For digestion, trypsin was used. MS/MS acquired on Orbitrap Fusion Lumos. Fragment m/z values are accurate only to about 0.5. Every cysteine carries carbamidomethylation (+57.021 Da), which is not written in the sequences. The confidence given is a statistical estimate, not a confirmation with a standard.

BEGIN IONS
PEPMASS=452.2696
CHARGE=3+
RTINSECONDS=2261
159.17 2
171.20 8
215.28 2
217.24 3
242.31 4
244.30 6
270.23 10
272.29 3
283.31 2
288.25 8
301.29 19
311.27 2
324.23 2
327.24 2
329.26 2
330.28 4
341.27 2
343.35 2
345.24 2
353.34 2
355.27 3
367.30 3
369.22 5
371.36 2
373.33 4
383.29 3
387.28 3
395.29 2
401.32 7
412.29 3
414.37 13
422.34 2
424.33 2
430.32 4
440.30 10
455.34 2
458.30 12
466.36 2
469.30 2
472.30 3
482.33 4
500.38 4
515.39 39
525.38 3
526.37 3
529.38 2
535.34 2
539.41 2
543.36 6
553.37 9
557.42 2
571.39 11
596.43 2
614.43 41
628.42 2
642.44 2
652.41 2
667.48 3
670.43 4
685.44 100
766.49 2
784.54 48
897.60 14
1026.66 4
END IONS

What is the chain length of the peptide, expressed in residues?
Number of residues: 14.

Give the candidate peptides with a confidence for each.
GIASEIVAVTIGPK
Est. probability: 99%
Alternative assignments: none

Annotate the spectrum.
y2 = 244.30, y3 = 301.29, y4 = 414.37, y5 = 515.39, y6 = 614.43, y7 = 685.44, y8 = 784.54, y9 = 897.60, y10 = 1026.66, y11++ = 557.42, b2 = 171.20, b3 = 242.31, b5 = 458.30, b6 = 571.39, b7 = 670.43, y7-H2O = 667.48, b4-H2O = 311.27, b5-H2O = 440.30, b6-H2O = 553.37, a5 = 430.32, a6 = 543.36

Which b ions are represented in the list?
b2, b3, b5, b6 and b7.